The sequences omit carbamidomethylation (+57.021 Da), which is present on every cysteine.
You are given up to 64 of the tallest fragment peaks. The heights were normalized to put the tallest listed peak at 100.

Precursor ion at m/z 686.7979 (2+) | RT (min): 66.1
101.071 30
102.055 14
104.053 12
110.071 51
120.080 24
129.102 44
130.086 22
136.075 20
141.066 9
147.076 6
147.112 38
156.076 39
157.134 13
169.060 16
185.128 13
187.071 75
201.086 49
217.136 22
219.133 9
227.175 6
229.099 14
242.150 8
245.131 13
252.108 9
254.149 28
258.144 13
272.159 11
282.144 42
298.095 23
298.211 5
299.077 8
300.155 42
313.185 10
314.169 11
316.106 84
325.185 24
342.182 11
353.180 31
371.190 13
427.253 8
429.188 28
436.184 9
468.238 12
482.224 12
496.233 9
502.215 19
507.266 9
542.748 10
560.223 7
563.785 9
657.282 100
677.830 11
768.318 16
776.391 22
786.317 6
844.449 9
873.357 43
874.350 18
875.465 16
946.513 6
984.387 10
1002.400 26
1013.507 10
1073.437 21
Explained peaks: 657.282 y5; 316.106 y2; 187.071 b2; 110.071 imm(H); 201.086 internal AE; 873.357 y7; 300.155 b3; 282.144 b3-H2O; 156.076 y1; 353.180 b4-H2O; 429.188 y3; 1002.400 y8; 298.095 y2-H2O; 1073.437 y9; 502.215 internal PMIC; 169.060 b2-H2O; 768.318 y6-H2O; 229.099 internal PM; 102.055 a1; 371.190 b4; 185.128 internal LA; 157.134 internal LA-CO; 104.053 imm(M); 482.224 b5-H2O; 314.169 internal LAE; 272.159 a3; 342.182 internal PMI; 984.387 y8-H2O; 242.150 internal GLA; 560.223 y4; 786.317 y6
Best hit: EGLAESEPMICH
Assignment confidence: 99%
Formula: C56H89N15O21S2
Error: +1.0 ppm
Matched intensity: 63%
Protein: Transcriptional repressor CTCF (CTCF, P49711)
Organism: Homo sapiens
Measured neutral mass: 1371.581 Da
Order not shown by the fragments: E1-G2
Further peaks fit a co-eluting peptide: MLNHVLNICEK [z=2] - 147.112 y1; 245.131 b2; 436.184 y3; 496.233 b4; 776.391 y6; 875.465 y7

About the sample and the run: Sampled organism(s): Homo sapiens. Experimental condition: strain: K562; treatment: none (nuclear proteome); extract: nuclear extract, FASP digest; method: label-free, SAX fractionation; fraction: SAX pH 6. Fragmentation used: HCD.